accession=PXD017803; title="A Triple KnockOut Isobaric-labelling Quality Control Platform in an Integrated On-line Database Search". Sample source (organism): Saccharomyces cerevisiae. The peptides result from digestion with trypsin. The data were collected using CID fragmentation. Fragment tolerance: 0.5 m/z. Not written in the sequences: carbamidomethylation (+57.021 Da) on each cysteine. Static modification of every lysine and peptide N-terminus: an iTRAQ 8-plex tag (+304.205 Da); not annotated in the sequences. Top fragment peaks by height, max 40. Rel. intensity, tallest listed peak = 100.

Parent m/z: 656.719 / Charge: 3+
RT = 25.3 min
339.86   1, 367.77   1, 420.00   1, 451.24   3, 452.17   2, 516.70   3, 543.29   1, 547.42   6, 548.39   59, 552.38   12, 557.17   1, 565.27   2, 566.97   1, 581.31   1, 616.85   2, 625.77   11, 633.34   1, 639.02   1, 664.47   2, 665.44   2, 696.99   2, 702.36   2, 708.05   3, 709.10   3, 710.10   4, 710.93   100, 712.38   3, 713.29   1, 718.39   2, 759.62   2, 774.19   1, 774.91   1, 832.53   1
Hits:
1) GATVAQAEAFGIPK 90%
Modified residues: only the fixed ones | Molecular formula: C75[13C]14H146N22[15N]2O25 | Calculated monoisotopic mass: 1967.1301 Da | Intensity explained: 81% | Taxon: Saccharomyces cerevisiae | Stretches of unproven order: G1-E8, G11-I12
Fragment annotation: y1 (451.24) | y2 (548.39) | y4 (718.39) | b8++ (516.70) | b9++ (552.38) | b10++ (625.77) | b12++ (710.93) | y11-H2O++ (709.10) | b10-H2O++ (616.85)